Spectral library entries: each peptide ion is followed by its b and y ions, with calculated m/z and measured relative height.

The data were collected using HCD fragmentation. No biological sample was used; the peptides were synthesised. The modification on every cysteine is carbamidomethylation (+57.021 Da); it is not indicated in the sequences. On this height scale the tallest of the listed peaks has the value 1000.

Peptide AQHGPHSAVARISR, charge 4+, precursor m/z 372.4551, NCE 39
175.119 (460) y1
200.103 (90) b2
262.151 (140) y2
266.172 (20) y4^2
301.690 (70) y5^2
314.651 (20) b6^2
332.861 (110) y9^3
337.162 (20) b3
351.224 (140) y6^2
365.212 (30) y10^3
375.235 (200) y3
384.220 (50) y11^3
386.743 (320) y7^2
394.183 (30) b4
429.906 (50) y12^3
430.259 (1000) y8^2
498.789 (470) y9^2
547.315 (250) y10^2
575.826 (440) y11^2
602.373 (40) y5
701.442 (30) y6
772.479 (30) y7
859.511 (110) y8
996.570 (30) y9

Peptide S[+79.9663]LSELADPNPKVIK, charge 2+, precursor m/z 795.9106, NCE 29
147.113 (110) y1
260.197 (150) y2
281.090 (100) b2
359.265 (60) y3
368.122 (60) b3
398.258 (20) y7^2
491.290 (10) y9^2
497.164 (110) b4
547.832 (50) y10^2
584.413 (140) y5
610.248 (50) b5
612.353 (80) y11^2
655.869 (240) y12^2
698.456 (20) y6
712.411 (40) y13^2
795.509 (1000) y7
910.536 (340) y8
981.573 (490) y9
1094.657 (250) y10
1223.699 (100) y11
1310.731 (30) y12
1331.624 (20) b12
1444.708 (20) b13

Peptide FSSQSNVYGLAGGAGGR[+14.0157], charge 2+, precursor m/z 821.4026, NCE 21
303.178 (100) y3
431.236 (80) y5
450.198 (100) b4
488.258 (370) y6
537.230 (30) b5
559.295 (450) y7
651.273 (30) b6
660.836 (100) y14^2
672.379 (90) y8
704.352 (300) y15^2
729.400 (620) y9
747.868 (30) y16^2
750.342 (270) b7
892.464 (1000) y10
913.405 (200) b8
970.427 (30) b9
991.532 (200) y11
1083.510 (140) b10
1105.575 (160) y12
1154.548 (160) b11
1192.607 (250) y13
1339.628 (40) b14

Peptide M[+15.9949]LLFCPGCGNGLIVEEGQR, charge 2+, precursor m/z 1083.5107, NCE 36
175.119 (260) y1
261.127 (620) b2
360.199 (220) y3
374.211 (1000) b3
489.242 (210) y4
521.279 (50) b4
618.284 (190) y5
717.353 (300) y6
743.359 (180) y14^2
830.437 (140) y7
1000.542 (180) y9
1171.607 (180) y11
1331.637 (60) y12
1388.659 (130) y13
1485.711 (760) y14
1645.742 (150) y15
1792.811 (40) y16

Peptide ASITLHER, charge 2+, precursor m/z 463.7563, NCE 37
159.076 (110) b2
175.119 (310) y1
277.656 (70) y4^2
304.162 (120) y2
328.180 (110) y5^2
373.208 (40) b4
384.722 (30) y6^2
428.238 (20) y7^2
441.220 (400) y3
554.305 (400) y4
655.352 (1000) y5
768.436 (190) y6
855.468 (70) y7

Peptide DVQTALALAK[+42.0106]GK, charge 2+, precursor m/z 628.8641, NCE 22
147.113 (30) y1
204.134 (260) y2
215.103 (230) b2
343.161 (330) b3
374.240 (330) y3
444.209 (260) b4
445.277 (480) y4
515.246 (370) b5
521.816 (790) y10^2
558.361 (480) y5
571.351 (10) y11^2
628.330 (310) b6
629.398 (990) y6
699.367 (300) b7
742.482 (1000) y7
812.451 (200) b8
813.519 (390) y8
883.488 (170) b9
914.567 (530) y9
1042.625 (140) y10
1053.594 (110) b10
1110.615 (20) b11

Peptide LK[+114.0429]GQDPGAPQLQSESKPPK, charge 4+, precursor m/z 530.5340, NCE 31
147.113 (30) y1
244.166 (50) y2
278.676 (20) y5^2
328.672 (60) b5^2
341.218 (290) y3
356.229 (70) b2
377.198 (40) b6^2
386.714 (10) y7^2
405.709 (90) b7^2
413.251 (10) b3
413.563 (400) y11^3
437.242 (10) y12^3
441.227 (50) b8^2
450.743 (10) y8^2
469.313 (10) y4
488.600 (120) y14^3
489.754 (20) b9^2
507.285 (40) y9^2
541.309 (40) b4
553.783 (10) b10^2
556.345 (50) y5
571.314 (50) y10^2
610.325 (10) b11^2
619.841 (1000) y11^2
655.359 (90) y12^2
656.336 (300) b5
658.341 (20) b18^3
669.348 (20) y18^3
674.354 (10) b12^2
683.870 (150) y13^2
685.388 (40) y6
732.396 (190) y14^2
772.420 (130) y7
810.410 (170) b7
881.448 (130) b8
882.450 (70) y17^2
900.479 (80) y8
1013.563 (100) y9
1141.621 (10) y10

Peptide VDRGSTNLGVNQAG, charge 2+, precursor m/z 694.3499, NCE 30
275.135 (80) y3
371.204 (60) b3
389.178 (160) y4
450.730 (190) b9^2
500.265 (110) b10^2
515.257 (70) b5
557.286 (190) b11^2
616.305 (60) b6
621.315 (780) b12^2
656.834 (310) b13^2
730.348 (270) b7
843.432 (550) b8
900.453 (520) b9
999.522 (1000) b10
1113.565 (360) b11